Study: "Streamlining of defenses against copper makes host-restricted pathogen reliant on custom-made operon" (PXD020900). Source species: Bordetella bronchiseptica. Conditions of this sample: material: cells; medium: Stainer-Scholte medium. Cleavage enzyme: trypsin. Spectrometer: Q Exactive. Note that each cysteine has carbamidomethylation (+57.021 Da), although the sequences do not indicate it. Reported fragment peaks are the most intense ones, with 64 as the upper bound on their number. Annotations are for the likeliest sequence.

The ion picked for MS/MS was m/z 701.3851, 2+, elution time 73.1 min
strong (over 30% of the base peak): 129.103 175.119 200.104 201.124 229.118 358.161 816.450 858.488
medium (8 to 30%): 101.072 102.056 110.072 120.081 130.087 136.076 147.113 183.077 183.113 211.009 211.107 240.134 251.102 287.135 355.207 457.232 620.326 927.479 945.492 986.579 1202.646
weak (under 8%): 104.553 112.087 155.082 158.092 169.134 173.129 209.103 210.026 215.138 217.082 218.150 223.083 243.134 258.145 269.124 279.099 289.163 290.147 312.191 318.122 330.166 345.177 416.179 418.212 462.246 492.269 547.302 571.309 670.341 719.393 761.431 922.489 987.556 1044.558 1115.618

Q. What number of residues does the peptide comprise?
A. It has 12 residues.

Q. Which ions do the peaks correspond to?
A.
- 175.119: y1+
- 547.302: y4+
- 761.431: y6+
- 858.488: y7+
- 986.579: y8+
- 1115.618: y9+
- 1202.646: y10+
- 200.104: b2+
- 287.135: b3+
- 416.179: b4+
- 158.092: y1-NH3+
- 318.122: y2-NH3+
- 183.077: b2-NH3+
- 269.124: b3-H2O+
- 312.191: internal-PTL
- 345.177: internal-SEK
- 101.072: imm. Q
- 102.056: imm. E
- 112.087: imm. R-NH3

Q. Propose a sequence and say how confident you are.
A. AQSEKPTLIVCR
Match confidence: 90%

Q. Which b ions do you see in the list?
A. b2, b3 and b4.

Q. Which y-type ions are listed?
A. y1, y4, y6, y7, y8, y9 and y10.

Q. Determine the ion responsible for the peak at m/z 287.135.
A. The peak at m/z 287.135 is the ion b3+, which here means the first 3 residues (AQS), charge 1+.